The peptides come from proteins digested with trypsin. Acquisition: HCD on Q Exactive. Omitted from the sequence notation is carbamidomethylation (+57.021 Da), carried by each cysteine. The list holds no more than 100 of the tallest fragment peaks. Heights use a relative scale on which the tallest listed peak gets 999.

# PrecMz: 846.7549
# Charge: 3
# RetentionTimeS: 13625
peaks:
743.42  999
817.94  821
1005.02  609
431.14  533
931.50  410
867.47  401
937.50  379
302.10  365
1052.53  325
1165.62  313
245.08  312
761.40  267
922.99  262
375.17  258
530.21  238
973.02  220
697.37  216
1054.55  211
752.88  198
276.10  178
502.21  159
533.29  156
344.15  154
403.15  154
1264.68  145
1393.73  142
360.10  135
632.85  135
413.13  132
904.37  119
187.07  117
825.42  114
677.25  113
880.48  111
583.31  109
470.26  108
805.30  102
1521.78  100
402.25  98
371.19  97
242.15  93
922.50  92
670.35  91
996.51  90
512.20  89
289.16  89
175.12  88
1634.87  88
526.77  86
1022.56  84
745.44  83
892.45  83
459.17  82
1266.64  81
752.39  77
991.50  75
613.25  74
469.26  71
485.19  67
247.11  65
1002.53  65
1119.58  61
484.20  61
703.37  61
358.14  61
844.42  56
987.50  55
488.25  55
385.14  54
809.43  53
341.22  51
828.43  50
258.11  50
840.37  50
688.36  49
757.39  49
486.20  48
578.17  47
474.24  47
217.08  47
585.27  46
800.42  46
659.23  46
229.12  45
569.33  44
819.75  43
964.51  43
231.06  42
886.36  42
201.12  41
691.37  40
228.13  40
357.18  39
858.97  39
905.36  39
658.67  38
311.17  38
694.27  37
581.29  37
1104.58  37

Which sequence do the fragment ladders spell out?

With m/z 846.7549 and charge 3+, the precursor has a neutral mass of 2537.243 Da.

Beginning at water plus a proton (19.018), read the y ions from the C-terminus:
y1 175.12: +156.10 = R
y2 289.16: +114.04 = N
y3 402.25: +113.09 = L/I
y4 533.29: +131.04 = M
y6 743.42: +210.13 = a gap that may be L/I + P (this step gives no order)
y7 880.48: +137.06 = H
y8 937.50: +57.02 = G
y9 1052.53: +115.03 = D
y10 1165.62: +113.09 = L/I
y11 1264.68: +99.06 = V
y12 1393.73: +129.05 = E
y13 1521.78: +128.05 = Q
y14 1634.87: +113.09 = L/I
From: last y ion; to: whole peptide (MH+); difference: 903.38 = residues not identified by this step

b ladder, starting at 1.007 for a proton, read from the N-terminus:
b 187.07: +186.06 = a gap that may be W, or A + D, or E + G (this step gives no order)
b 302.10: +115.03 = D
b 431.14: +129.04 = E
b 530.21: +99.07 = V
b 677.25: +147.04 = M(+15.99)
b 805.30: +128.05 = Q
b 904.37: +99.07 = V

Combined: [186.06]DEVM(ox)QVLQEVLDGH[210.13]MLNR. These steps give only the mass of each gap. L = Leu or Ile.

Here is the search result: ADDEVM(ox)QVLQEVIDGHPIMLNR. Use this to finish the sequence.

- AD: calculated 186.064, observed 186.06
- PI: calculated 210.137, observed 210.13
The whole peptide comes to 2537.225 Da, against 2537.243 measured.

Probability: 0.99
Peak identities:
y1: 175.12
b2: 187.07
int. EV-CO: 201.12
int. DE-CO: 217.08
int. QV: 228.13
int. EV: 229.12
int. DD: 231.06
int. LQ: 242.15
int. DE: 245.08
int. VM(ox): 247.11
int. QE: 258.11
int. M(ox)Q: 276.10
y2: 289.16
b3: 302.10
int. QVL: 341.22
int. DEV: 344.15
int. QEV: 357.18
int. DDE: 360.10
int. LQE: 371.19
int. VM(ox)Q: 375.17
y3: 402.25
a4: 403.15
b4-H2O: 413.13
b4: 431.14
int. DDEV: 459.17
y8 2+: 469.26
int. VLQE: 470.26
int. VM(ox)QV: 474.24
int. M(ox)QVL: 488.25
a5: 502.21
b5-H2O: 512.20
y9 2+: 526.77
b5: 530.21
y4: 533.29
y10 2+: 583.31
b6-CH4SO: 613.25
y11 2+: 632.85
b6-H2O: 659.23
b6: 677.25
y12-H2O 2+: 688.36
y12 2+: 697.37
y6: 743.42
y13-H2O 2+: 752.39
y13-NH3 2+: 752.88
y13 2+: 761.40
b7: 805.30
y14-NH3 2+: 809.43
y14 2+: 817.94
precursor-CH4SO 3+: 825.42
b8-CH4SO: 840.37
y15-NH3 2+: 858.97
y15 2+: 867.47
y7: 880.48
b8-H2O: 886.36
b8: 904.37
y16-H2O 2+: 922.50
y16-NH3 2+: 922.99
y16 2+: 931.50
y8: 937.50
y17-CH4SO 2+: 973.02
y17-NH3 2+: 996.51
y17 2+: 1005.02
y18-CH4SO 2+: 1022.56
y9: 1052.53
y18 2+: 1054.55
y10: 1165.62
y11: 1264.68
y12: 1393.73
y13: 1521.78
y14: 1634.87